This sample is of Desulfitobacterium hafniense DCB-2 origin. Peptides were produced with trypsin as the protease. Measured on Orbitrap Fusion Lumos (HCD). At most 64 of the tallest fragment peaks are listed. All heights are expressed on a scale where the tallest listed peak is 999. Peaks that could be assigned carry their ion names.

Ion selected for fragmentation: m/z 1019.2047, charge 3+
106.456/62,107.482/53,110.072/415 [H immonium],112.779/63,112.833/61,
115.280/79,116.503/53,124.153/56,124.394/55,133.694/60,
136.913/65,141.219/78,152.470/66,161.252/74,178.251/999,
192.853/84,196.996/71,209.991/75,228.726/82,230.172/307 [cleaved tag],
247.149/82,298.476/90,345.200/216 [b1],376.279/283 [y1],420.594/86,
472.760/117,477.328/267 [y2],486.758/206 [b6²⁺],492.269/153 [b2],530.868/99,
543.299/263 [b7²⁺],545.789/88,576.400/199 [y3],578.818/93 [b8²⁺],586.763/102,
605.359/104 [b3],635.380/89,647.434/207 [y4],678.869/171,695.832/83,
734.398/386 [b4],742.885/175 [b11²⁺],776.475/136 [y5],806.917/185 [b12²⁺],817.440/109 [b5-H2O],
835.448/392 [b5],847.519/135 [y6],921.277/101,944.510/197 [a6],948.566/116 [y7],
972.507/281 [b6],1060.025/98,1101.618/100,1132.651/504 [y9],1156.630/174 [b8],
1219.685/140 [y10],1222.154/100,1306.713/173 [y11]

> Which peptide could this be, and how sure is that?
[TMT6plex]-DFLETHLAQAEQHSSPSTAEAVTK[TMT6plex]
Confidence in the match: near certain
Next best: none in contention

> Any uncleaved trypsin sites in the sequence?
No.

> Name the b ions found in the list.
b1, b2, b3, b4, b5, b6, b7, b8, b11 and b12.